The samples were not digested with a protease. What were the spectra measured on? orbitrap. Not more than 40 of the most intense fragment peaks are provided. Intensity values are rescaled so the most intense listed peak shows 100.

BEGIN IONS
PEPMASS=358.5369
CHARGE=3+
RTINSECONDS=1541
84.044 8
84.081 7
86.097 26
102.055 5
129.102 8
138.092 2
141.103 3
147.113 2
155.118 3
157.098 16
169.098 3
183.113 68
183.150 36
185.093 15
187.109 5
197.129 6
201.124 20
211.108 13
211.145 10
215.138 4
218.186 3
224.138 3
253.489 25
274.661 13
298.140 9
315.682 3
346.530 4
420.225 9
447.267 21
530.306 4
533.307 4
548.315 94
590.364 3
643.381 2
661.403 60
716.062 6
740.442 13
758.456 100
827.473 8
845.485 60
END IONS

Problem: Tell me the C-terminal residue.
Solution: That is lysine (K).

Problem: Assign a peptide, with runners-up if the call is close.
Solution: EVSPITGRSK - almost certain

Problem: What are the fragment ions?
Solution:
- 84.044: immonium E-18
- 84.081: immonium K-17
- 86.097: immonium L/I
- 102.055: a1
- 129.102: y1-18
- 147.113: y1
- 157.098: internal SP-28
- 169.098: internal VS-18
- 183.150: internal PI-28
- 185.093: internal SP
- 187.109: internal VS
- 197.129: internal IT-18
- 201.124: a2
- 211.108: b2-18
- 211.145: internal PI
- 215.138: internal IT
- 224.138: y4(2+)
- 253.489: y7(3+)
- 274.661: y5(2+)
- 298.140: b3-18
- 447.267: y4
- 530.306: y5-18
- 548.315: y5
- 643.381: y6-18
- 661.403: y6
- 740.442: y7-18
- 758.456: y7
- 827.473: y8-18
- 845.485: y8